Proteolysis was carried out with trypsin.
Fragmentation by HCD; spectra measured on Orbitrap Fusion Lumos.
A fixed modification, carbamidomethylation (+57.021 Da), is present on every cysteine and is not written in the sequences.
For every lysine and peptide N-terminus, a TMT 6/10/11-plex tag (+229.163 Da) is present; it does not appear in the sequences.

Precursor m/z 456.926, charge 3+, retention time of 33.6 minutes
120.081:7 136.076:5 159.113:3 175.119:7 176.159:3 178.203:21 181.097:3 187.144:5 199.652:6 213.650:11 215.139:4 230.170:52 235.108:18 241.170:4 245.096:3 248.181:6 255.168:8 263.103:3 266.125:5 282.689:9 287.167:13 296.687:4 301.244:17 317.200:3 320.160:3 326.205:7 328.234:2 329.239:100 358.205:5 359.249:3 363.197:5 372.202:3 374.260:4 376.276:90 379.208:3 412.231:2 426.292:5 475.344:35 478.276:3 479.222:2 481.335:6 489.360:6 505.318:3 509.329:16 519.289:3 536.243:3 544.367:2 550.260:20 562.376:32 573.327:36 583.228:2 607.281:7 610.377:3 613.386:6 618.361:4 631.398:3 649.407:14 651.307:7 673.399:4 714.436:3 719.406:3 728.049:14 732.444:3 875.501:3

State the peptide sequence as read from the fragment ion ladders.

The 3+ precursor at m/z 456.926 corresponds to a neutral mass of 1367.756 Da.

y ladder (C-terminus first), start = water + proton (19.018):
y1 376.276: +357.258 = K(+229.16)
y2 475.344: +99.068 = V
y3 562.376: +87.032 = S
y4 649.407: +87.031 = S
Between the last y ion and the whole peptide (MH+): 719.36 = a gap (residues unknown)

b ions, from the N-terminus, starting at a proton (1.007):
b1 329.239: +328.232 = V with the terminal +229.16
b2 426.292: +97.053 = P
b3 573.327: +147.035 = M(+15.99)

Given the precursor mass, the b ion at 573.327 and the y ion at 649.407 break bonds that are 147.04 apart: M(+15.99)

VPM[+15.9949]M[+15.9949]SSVK is the matched peptide, and its calculated mass is 1367.756 Da.

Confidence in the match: 99%
Fragment assignments: 376.276 -> y1, 475.344 -> y2, 562.376 -> y3, 649.407 -> y4, 329.239 -> b1, 426.292 -> b2, 573.327 -> b3, 359.249 -> y1-NH3, 544.367 -> y3-H2O, 631.398 -> y4-H2O, 732.444 -> y5-CH4SO, 509.329 -> b3-CH4SO, 301.244 -> a1, 245.096 -> internal-PM[+15.9949], 230.170 -> cleaved tag